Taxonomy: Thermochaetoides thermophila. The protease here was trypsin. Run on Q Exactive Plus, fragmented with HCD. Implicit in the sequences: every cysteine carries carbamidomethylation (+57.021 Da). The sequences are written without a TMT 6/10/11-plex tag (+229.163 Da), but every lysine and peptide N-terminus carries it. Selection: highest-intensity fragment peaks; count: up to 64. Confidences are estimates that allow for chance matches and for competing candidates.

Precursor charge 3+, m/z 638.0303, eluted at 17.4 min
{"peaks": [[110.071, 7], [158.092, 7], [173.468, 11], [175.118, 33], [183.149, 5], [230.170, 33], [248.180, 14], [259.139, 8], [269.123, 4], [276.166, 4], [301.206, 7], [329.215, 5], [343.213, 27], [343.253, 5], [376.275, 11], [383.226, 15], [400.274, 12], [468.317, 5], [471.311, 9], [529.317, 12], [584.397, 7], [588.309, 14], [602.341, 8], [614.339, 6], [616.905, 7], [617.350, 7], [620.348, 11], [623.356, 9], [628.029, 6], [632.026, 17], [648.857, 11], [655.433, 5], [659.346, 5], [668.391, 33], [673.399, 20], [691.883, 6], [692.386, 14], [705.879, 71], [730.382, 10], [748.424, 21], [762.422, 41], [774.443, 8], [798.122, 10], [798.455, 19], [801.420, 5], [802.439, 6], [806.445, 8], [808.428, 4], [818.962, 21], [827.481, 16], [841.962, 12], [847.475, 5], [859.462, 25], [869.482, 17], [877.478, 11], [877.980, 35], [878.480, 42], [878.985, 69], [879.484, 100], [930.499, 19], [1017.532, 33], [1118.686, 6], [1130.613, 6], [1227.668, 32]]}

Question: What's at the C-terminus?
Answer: Arginine (R)

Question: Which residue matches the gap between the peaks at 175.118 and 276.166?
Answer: The gap equals 101.048 and corresponds to threonine (T), which has a residue mass of 101.048.

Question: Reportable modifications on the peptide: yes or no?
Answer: No.

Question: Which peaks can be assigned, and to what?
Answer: {"y1": 175.12, "y2": 276.17, "y6": 673.40, "y7": 802.44, "y8": 859.46, "y9": 930.50, "y10": 1017.53, "y11": 1130.61, "y12": 1227.67, "y12^2": 614.34, "y13^2": 692.39, "y15^2": 806.45, "b1": 301.21, "b2": 400.27, "b3": 529.32, "b4^2": 343.21, "b10^2": 620.35, "b11^2": 648.86, "b12^2": 705.88, "b13^2": 762.42, "b14^2": 818.96, "b15^2": 869.48, "y1-NH3": 158.09, "y2-NH3": 259.14, "b4-NH3": 668.39, "b5-NH3^2": 383.23, "precursor-H2O^3": 632.03, "tag ion": 230.17}

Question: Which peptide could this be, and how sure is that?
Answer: AVERPLSAGEGNLLTR (confidence 99%)
Likely also present: ALGIADGPSTAAAPTGSAR (3+), giving b3 471.31, b4 584.40, y6 588.31, b5 655.43, y7 659.35, y8 730.38, y9 801.42, b7 827.48